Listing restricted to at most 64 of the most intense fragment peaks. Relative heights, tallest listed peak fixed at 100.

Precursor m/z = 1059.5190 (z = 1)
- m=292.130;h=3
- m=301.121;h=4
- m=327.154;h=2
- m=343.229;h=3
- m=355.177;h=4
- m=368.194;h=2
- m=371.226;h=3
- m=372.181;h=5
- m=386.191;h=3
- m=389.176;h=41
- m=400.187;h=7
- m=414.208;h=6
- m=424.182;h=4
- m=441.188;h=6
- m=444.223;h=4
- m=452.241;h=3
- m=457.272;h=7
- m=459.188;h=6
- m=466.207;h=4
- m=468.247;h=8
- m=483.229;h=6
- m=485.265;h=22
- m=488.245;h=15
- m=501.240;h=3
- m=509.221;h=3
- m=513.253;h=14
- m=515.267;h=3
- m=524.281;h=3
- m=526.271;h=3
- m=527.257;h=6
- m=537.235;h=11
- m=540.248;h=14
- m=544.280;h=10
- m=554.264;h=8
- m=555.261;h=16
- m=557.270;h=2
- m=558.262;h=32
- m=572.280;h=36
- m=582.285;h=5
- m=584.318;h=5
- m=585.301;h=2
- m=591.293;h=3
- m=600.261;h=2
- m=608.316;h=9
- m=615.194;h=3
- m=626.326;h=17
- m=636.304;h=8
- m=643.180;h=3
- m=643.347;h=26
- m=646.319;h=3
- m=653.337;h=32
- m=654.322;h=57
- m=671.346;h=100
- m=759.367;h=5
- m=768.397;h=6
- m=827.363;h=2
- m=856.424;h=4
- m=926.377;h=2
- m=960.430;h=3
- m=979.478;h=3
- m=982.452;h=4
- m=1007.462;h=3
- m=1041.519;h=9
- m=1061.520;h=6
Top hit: WNISAVPSW, 99%
Elemental formula: C51H70N12O13
Error: -6.4 ppm
Backbone bonds with an ion: 6 of 8
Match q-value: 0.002
Protein: Serine/threonine-protein phosphatase 2A activator (PTPA, Q15257)
Protein's organism: Homo sapiens
Observed mass: 1058.512 Da
Order not shown by the fragments: W1-N2, S8-W9
Fragment assignments: b6 (671.346); b6-17 (654.322); y3 (389.176); b5 (572.280); b6-18 (653.337); a6 (643.347); b5-17 (555.261); y4 (488.245); a5 (544.280); parent-18 (1041.519); b5-18 (554.264); b3 (414.208); b4-18 (483.229); b7 (768.397); b2 (301.121); y8-17 (856.424); y6 (646.319); b4 (501.240); int(ISAV) (371.226); y2 (292.130)

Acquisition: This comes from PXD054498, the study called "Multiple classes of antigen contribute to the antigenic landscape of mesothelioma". The sample under study is from Homo sapiens. Experimental condition: material: pleural effusion cells; clinical group: epithelioid malignant pleural mesothelioma; extract: HLA class I peptides (W6/32 immunoprecipitation). Which protease was used? None; the peptides were measured undigested. Run on Bruker Daltonics timsTOF series.